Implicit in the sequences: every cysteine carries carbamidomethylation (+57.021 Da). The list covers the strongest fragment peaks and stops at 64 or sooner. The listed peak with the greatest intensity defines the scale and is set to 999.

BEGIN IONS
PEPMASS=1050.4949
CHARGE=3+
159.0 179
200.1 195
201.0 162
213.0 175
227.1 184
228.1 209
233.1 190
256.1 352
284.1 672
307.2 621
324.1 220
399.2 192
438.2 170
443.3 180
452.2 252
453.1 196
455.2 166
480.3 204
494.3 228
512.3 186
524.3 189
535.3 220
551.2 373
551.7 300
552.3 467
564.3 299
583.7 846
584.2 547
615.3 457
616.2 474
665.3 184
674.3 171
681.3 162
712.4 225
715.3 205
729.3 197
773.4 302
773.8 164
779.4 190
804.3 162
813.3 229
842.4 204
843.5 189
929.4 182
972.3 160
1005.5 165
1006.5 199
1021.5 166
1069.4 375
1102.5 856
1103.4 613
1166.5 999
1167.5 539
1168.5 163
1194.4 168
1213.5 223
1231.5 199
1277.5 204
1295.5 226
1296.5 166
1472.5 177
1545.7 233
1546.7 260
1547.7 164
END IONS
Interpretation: NLLGM[Oxidation]AIEAGELEDPWVEPPEEVYGM[Oxidation]TK (90%)
Elemental formula: C139H213N31O48S2
Theoretical neutral mass: 3148.4621 Da
Error: +0.3 ppm
Cleavages seen: 10 of 27
Protein's organism: Trichodesmium erythraeum
Measured neutral mass: 3148.463 Da
Residues the ladder does not order: N1-L2, L3-A6, E8-A9, G10-V17, E21-V23, G25-K28
Marked peaks:
mz,ion
159.0,immonium W
200.1,a2+
228.1,b2+
324.1,b3-NH3+
452.2,y4+
535.3,y9++
583.7,y10++
615.3,y5+
616.2,b6+
712.4,b7-NH3+
729.3,b7+
929.4,b9+
972.3,y8+
1069.4,y9+
1166.5,y10+
1167.5,y10+ 13C
1277.5,y11-H2O+
1295.5,y11+
1296.5,y11+ 13C

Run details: Sample from Trichodesmium erythraeum IMS101. The proteins had been digested by trypsin. The measurements were made on Orbitrap Fusion. Fragment masses are of low resolution, good to about 0.5 m/z.